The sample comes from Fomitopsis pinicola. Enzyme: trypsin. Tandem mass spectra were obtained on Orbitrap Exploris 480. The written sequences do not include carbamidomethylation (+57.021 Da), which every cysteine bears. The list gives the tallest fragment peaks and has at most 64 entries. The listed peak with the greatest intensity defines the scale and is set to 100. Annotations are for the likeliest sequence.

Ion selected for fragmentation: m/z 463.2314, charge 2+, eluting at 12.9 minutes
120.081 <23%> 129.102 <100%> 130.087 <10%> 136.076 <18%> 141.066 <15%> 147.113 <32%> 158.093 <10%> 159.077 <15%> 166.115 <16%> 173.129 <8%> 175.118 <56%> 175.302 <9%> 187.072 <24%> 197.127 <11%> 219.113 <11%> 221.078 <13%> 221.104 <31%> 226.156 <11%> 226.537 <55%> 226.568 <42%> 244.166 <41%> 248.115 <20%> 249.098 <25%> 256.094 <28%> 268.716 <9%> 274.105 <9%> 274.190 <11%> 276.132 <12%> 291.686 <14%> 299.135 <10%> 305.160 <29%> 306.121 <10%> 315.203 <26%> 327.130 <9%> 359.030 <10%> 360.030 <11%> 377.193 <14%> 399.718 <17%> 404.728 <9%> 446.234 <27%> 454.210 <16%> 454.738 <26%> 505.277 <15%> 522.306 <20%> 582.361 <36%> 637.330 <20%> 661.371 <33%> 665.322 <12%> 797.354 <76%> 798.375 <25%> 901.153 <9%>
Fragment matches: y(1)+ (175.118) | y(2)+ (274.190) | y(4)+ (522.306) | y(5)+ (637.330) | y(6)+ (797.354) | y(1)-NH3+ (158.093) | y(4)-NH3+ (505.277) | imm(F) (120.081)
Top candidate: KCDTFVR [0.98]
PTMs: only the fixed ones | Molecular formula: C39H64N12O12S | Bonds covered: 5 of 6 | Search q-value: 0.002 | From protein: NAD binding dehydrogenase (FOMPIDRAFT_1021223, S8ETQ8) | Position in protein: 115-121 | Neutral mass: 924.448 Da